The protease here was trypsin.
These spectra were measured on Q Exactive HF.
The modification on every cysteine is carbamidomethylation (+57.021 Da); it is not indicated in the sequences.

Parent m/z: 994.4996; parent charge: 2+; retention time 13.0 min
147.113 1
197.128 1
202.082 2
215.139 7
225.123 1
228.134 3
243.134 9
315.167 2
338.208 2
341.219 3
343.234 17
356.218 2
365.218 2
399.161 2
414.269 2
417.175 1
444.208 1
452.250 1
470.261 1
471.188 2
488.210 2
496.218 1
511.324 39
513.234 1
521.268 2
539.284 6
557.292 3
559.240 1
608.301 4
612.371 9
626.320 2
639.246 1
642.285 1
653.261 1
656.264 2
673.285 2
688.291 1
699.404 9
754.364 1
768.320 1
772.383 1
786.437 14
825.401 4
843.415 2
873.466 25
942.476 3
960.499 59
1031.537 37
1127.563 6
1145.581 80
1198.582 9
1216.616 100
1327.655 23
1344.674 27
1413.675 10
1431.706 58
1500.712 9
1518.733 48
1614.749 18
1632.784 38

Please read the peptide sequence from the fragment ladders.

Since the precursor at m/z 994.4996 has charge 2+, its neutral mass is 1986.985 Da.

Here is the y series, read from the C-terminus and starting from water plus a proton (19.018):
y1 147.113: +128.095 = K
y3 343.234: +196.121 = tentatively P + V, order unknown
y4 414.269: +71.035 = A
y5 511.324: +97.055 = P
y6 612.371: +101.047 = T
y7 699.404: +87.033 = S
y8 786.437: +87.033 = S
y9 873.466: +87.029 = S
y10 960.499: +87.033 = S
y11 1031.537: +71.038 = A
y12 1145.581: +114.044 = N
y13 1216.616: +71.035 = A
y14 1344.674: +128.058 = Q
y15 1431.706: +87.032 = S
y16 1518.733: +87.027 = S
y17 1632.784: +114.051 = N
The last y ion falls 355.21 short of MH+, which corresponds to an unread stretch

b ions in order from the N-terminus, measured from a proton (1.007):
b2 243.134: +242.127 = tentatively E + L/I, or K + N, order unknown
b3 356.218: +113.084 = L/I
b4 470.261: +114.043 = N
b5 557.292: +87.031 = S
b7 772.383: +215.091 = tentatively N + T, or Q + S, order unknown
b8 843.415: +71.032 = A

Together the steps give {242.127}LNSSQANASSSSTPA{196.121}K, with each open stretch written as its mass. L stands for leucine or isoleucine, which have the same mass.

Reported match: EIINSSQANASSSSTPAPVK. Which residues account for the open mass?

- EI: calculated 242.127, observed 242.127
- PV: calculated 196.121, observed 196.121
Whole peptide: calculated 1986.986 Da, measured 1986.985.

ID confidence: 0.99
Assignments:
  147.113 y1+
  343.234 y3+
  414.269 y4+
  511.324 y5+
  612.371 y6+
  699.404 y7+
  786.437 y8+
  873.466 y9+
  960.499 y10+
  1031.537 y11+
  1145.581 y12+
  1216.616 y13+
  1344.674 y14+
  1431.706 y15+
  1518.733 y16+
  1632.784 y17+
  243.134 b2+
  356.218 b3+
  470.261 b4+
  557.292 b5+
  772.383 b7+
  843.415 b8+
  1127.563 y12-H2O+
  1327.655 y14-NH3+
  225.123 b2-H2O+
  338.208 b3-H2O+
  452.250 b4-H2O+
  539.284 b5-H2O+
  626.320 b6-H2O+
  215.139 a2+
  197.128 int. PV
  202.082 int. NS
  228.134 int. IN
  315.167 int. INS
  341.219 int. IIN
  365.218 int. PAPV
  417.175 int. NSSQ